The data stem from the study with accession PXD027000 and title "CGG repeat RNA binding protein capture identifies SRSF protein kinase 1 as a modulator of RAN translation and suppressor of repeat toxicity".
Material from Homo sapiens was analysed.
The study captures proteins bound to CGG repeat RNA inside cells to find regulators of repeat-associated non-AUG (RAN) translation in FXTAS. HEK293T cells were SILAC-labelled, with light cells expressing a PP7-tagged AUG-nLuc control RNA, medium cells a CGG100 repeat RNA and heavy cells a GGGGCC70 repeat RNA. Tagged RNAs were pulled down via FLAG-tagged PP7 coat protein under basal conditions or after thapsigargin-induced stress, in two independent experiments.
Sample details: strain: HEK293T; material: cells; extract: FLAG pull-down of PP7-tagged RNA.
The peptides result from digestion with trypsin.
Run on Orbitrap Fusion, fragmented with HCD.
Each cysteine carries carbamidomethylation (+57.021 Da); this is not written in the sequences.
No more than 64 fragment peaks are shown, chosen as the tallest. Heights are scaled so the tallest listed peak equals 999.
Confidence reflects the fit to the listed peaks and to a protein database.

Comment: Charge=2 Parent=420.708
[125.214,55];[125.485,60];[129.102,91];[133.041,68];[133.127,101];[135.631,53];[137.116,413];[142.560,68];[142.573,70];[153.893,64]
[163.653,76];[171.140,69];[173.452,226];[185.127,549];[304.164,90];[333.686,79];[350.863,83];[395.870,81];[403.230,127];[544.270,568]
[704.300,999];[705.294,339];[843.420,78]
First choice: K[Label:13C(6)15N(2)]CSASNR[Label:13C(6)15N(4)]
Assignment confidence: 95%
Modified residues: a heavy SILAC label on K1 and a heavy SILAC label on R7 | Monoisotopic mass: 839.4039 Da | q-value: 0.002 | Source protein: Small ribosomal subunit protein eS21 (RPS21, P63220) | Protein's organism: Homo sapiens | Residues whose order the peaks leave open: S3-N6
Marked peaks: 704.30 (y6); 544.27 (y5); 185.13 (y1); 133.04 (imm. C(cam))